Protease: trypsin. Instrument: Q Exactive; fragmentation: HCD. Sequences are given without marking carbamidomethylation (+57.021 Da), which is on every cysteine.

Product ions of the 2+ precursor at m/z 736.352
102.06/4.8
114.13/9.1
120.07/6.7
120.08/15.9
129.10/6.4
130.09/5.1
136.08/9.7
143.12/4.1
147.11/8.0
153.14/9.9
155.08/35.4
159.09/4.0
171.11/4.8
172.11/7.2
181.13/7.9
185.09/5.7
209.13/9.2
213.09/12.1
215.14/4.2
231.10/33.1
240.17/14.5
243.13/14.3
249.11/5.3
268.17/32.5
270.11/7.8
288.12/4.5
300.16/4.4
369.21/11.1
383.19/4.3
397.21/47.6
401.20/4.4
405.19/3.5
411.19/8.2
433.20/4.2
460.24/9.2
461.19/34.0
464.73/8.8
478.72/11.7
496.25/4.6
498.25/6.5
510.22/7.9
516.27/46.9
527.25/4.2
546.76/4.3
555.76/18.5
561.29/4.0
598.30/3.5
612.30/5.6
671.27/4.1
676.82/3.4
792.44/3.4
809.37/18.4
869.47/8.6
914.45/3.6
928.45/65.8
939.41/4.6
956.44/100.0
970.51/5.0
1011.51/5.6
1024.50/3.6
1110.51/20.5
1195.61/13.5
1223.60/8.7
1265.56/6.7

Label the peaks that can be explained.
y1 = 120.07, y2 = 249.11, y5 = 516.27, y10 = 1011.51, b4 = 461.19, b8 = 809.37, b8++ = 405.19, b9 = 956.44, b9++ = 478.72, b10++ = 527.25, b11 = 1110.51, b11++ = 555.76, b12 = 1223.60, b12++ = 612.30, b13++ = 676.82, y1-H2O = 102.06, y2-H2O = 231.10, y4-H2O = 401.20, y5-H2O = 498.25, b9-NH3 = 939.41, b11-H2O++ = 546.76, a4 = 433.20, a9 = 928.45, a12 = 1195.61, int. GL-CO = 143.12, int. PG = 155.08, int. GL = 171.11, int. LE-CO = 215.14, int. LE = 243.13, int. PGL = 268.17, int. GLE = 300.16, int. PGLE = 397.21, int. PPPGF = 496.25, imm(F) = 120.08

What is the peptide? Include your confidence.
CGSRPPPGFPGLET (firm, 99%)